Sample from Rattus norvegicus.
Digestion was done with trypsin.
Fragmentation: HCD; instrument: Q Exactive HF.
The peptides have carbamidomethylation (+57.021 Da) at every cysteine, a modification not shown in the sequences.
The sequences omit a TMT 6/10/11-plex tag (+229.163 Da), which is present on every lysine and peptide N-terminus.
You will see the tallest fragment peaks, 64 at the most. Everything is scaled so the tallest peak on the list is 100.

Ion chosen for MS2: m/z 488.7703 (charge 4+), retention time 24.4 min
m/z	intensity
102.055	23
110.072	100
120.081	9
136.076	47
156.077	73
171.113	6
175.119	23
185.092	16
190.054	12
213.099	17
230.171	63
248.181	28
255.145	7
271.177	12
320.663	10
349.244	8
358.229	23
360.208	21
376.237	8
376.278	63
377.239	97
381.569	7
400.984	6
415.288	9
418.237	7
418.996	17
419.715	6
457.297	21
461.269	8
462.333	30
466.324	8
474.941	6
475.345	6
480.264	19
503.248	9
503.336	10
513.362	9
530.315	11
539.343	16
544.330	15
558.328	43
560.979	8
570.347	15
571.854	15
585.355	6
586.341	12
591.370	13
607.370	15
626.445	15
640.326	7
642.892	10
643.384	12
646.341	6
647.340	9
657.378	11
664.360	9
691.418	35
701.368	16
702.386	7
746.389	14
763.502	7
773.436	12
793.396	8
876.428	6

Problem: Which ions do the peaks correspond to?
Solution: 156.077 -> y(1) +H; 255.145 -> y(2) +V; 640.326 -> y(5) +HFT; 320.663 -> y(5)^2; 419.715 -> y(7)^2 +PT; 418.237 -> y(9)^3 +GK; 358.229 -> b(2) +AG; 457.297 -> b(3) +V; 586.341 -> b(4) +E; 102.055 -> immonium E; 110.072 -> immonium H; 120.081 -> immonium F; 230.171 -> whole tag

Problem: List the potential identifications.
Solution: AGVENGKPTHFTVH
ID confidence: highly likely, 90%